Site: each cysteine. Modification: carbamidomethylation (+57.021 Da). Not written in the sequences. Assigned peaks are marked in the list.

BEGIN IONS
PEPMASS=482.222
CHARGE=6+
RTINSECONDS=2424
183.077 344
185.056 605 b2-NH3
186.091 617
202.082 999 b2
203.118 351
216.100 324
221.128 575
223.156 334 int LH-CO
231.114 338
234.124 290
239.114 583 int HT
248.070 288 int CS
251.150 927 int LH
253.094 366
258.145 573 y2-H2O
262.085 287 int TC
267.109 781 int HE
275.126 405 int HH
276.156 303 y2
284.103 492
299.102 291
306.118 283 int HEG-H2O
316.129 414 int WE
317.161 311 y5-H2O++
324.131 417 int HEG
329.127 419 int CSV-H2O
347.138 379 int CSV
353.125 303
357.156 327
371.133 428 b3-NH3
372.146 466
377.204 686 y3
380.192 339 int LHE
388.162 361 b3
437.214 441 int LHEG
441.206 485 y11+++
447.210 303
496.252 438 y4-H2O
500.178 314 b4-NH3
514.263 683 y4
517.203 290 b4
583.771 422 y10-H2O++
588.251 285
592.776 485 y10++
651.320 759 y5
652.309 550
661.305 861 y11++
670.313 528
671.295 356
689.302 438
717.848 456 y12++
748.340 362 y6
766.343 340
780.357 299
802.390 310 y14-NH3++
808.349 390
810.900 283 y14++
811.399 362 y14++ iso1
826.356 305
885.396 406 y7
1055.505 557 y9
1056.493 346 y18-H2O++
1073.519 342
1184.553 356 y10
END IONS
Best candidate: SNWEAGNTFTCSVLHEGLHN[-17.0265]HHTEK
Certainty: 75%
Other possibilities: none of these [25%]

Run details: The protease here was trypsin. Spectra from Q Exactive, fragmentation method HCD.